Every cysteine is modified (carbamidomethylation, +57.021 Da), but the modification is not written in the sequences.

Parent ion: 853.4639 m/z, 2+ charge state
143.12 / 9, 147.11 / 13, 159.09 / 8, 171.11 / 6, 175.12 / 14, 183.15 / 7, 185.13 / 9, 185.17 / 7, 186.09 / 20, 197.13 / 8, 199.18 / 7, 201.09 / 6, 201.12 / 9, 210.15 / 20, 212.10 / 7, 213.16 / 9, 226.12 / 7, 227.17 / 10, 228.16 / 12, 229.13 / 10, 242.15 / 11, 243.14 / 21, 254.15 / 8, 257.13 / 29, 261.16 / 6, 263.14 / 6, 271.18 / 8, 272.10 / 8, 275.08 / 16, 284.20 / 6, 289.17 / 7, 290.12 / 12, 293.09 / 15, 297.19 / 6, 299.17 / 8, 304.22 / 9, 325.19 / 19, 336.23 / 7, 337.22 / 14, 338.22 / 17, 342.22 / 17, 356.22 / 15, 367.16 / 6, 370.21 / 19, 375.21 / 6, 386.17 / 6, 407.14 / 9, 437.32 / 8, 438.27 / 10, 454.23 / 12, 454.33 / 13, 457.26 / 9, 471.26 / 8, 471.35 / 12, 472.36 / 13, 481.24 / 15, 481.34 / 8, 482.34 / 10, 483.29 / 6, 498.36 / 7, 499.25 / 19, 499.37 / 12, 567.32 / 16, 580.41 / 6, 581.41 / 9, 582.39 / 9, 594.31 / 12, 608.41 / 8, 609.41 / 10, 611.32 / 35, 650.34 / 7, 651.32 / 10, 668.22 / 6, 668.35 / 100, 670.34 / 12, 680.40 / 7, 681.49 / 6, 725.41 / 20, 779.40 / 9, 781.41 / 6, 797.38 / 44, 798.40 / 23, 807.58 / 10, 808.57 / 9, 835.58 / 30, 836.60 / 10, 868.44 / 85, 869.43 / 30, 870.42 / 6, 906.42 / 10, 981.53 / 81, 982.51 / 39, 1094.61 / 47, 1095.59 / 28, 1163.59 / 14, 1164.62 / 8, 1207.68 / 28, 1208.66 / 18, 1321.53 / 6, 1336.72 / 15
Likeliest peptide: AGGALELLLAEGPGPAGGR
P(correct): 0.99
PTMs: none | Chemical formula: C74H124N22O24 | Theoretical neutral mass: 1704.9159 Da | Mass error: -1.5 ppm | From protein: Meteorin (METRN, Q9UJH8)
Fragment matches: 175.12: y1 | 185.13: internal AL | 186.09: b3 | 199.18: internal LL-CO | 201.09: internal AE | 212.10: internal GPG | 226.12: internal GPA | 227.17: internal LL | 229.13: a4 | 242.15: internal GAL | 243.14: internal LE | 257.13: b4 | 289.17: y3 | 299.17: internal GGAL | 342.22: a5 | 356.22: internal LEL | 370.21: b5 | 457.26: y5 | 471.26: a6 | 481.24: b6-H2O | 499.25: b6 | 594.31: y7-NH3 | 611.32: y7 | 651.32: y8-NH3 | 668.35: y8 | 725.41: b8 | 797.38: y9 | 868.44: y10 | 981.53: y11 | 1094.61: y12 | 1095.59: b12 | 1207.68: y13 | 1336.72: y14

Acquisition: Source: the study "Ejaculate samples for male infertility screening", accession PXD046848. Species: Homo sapiens. Cleavage enzyme: trypsin. Instrument used: Q Exactive HF.